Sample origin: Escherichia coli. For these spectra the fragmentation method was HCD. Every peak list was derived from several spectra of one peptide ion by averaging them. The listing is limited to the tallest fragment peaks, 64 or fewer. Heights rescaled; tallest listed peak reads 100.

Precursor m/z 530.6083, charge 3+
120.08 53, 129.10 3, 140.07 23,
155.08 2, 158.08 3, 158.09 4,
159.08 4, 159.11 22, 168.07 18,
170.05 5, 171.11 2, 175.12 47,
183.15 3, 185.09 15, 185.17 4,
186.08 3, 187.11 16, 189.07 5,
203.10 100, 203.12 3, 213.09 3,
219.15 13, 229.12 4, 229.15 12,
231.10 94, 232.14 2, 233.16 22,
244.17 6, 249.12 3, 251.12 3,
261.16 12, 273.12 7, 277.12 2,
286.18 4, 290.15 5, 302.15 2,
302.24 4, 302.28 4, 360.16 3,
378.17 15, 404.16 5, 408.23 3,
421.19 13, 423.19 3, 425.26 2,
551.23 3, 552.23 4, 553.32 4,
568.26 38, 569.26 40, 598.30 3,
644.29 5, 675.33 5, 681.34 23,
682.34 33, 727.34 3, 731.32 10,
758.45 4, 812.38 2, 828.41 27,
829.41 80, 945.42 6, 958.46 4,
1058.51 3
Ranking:
* SVVFVIDVSGSMHGR, probability 99%
Monoisotopic mass: 1588.8032 Da | Bond coverage: 8 of 14 | Residues the ladder does not order: S1-V2, F4-V5, D7-V8, G10-H13
Interpreted peaks:
Imm-F 120.08
y1-NH3 158.09
a2 159.11
y1 175.12
b2 187.11
y2 232.14
b3 286.18
y5-H2O 569.26
y6 644.29
y7 731.32
y8-H2O 812.38
y9 945.42
y10 1058.51